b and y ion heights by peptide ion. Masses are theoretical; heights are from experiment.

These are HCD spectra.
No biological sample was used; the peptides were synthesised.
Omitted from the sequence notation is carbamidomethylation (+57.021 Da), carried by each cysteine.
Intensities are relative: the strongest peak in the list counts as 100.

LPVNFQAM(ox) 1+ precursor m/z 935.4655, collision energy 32
166.053	26	y1
211.144	46	b2
237.090	52	y2
310.213	31	b3
365.149	25	y3
424.255	100	b4
512.217	29	y4
571.324	87	b5
626.260	22	y5
699.382	80	b6
770.420	27	b7
822.381	26	y7

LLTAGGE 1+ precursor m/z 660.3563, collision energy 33
148.060	44	y1
205.082	54	y2
227.175	100	b2
262.103	93	y3
328.223	72	b3
333.140	44	y4
434.188	45	y5

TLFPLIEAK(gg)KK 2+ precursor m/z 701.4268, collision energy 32
147.113	4	y1
215.139	59	b2
275.208	4	y2
362.207	7	b3
415.758	3	y6^2
459.260	2	b4
472.300	6	y7^2
517.346	6	y3
520.827	98	y8^2
572.344	2	b5
588.383	13	y4
594.361	57	y9^2
717.425	23	y5
830.509	27	y6
943.594	17	y7
1040.646	100	y8
1187.715	16	y9

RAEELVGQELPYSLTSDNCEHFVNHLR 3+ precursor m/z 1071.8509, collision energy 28
175.119	26	y1
228.146	2	b2
288.203	17	y2
357.188	7	b3
425.262	24	y3
461.754	21	y7^2
486.231	12	b4
506.757	17	b9^2
539.305	38	y4
563.299	7	b10^2
599.315	5	b5
606.291	12	y9^2
638.373	29	y5
663.312	40	y10^2
698.383	33	b6
755.405	10	b7
764.341	21	y12^2
785.442	33	y6
814.865	14	y13^2
871.407	5	y14^2
883.463	12	b8
914.923	7	y15^2
922.501	21	y7
1012.506	52	b9
1044.981	31	y17^2
1051.543	12	y8
1101.523	5	y18^2
1125.590	100	b10
1211.574	5	y9
1215.056	12	b21^2
1258.585	7	y21^2
1288.590	12	b22^2
1325.617	10	y10
1338.124	5	b23^2
1385.706	7	b12
1440.644	10	y11
1463.675	5	b25^2
1527.676	14	y12
1628.723	17	y13
1888.929	7	b17

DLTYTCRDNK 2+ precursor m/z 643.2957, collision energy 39
147.113	47	y1
229.118	81	b2
261.156	46	y2
330.166	23	b3
529.240	10	y8^2
692.314	42	y5
793.362	100	y6
910.409	9	b7
956.425	71	y7
1025.436	14	b8
1057.473	66	y8

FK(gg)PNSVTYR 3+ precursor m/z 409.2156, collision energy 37
175.119	44	y1
338.182	22	y2
390.214	10	b2
439.230	100	y3
538.298	11	y4
625.330	10	y5
688.341	2	b5
739.373	6	y6
836.426	2	y7

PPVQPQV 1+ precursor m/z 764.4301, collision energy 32
195.113	4	b2
246.145	6	y2
294.181	16	b3
343.198	36	y3
422.240	100	b4
471.256	4	y4
519.293	3	b5
647.351	7	b6
667.377	8	y6

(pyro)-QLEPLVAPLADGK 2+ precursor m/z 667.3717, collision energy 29
147.113	3	y1
204.134	5	y2
225.123	6	b2
319.161	6	y3
354.166	6	b3
390.198	6	y4
451.219	37	b4
490.792	63	y10^2
503.282	3	y5
564.303	27	b5
600.335	49	y6
663.371	9	b6
671.372	100	y7
734.408	1	b7
770.441	54	y8
883.525	10	y9
980.578	18	y10

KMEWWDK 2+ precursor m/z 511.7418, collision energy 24
147.113	26	y1
260.143	8	b2
262.140	16	y2
389.185	8	b3
448.219	11	y3
575.265	5	b4
634.298	21	y4
761.344	5	b5
763.341	47	y5
876.371	29	b6
894.381	100	y6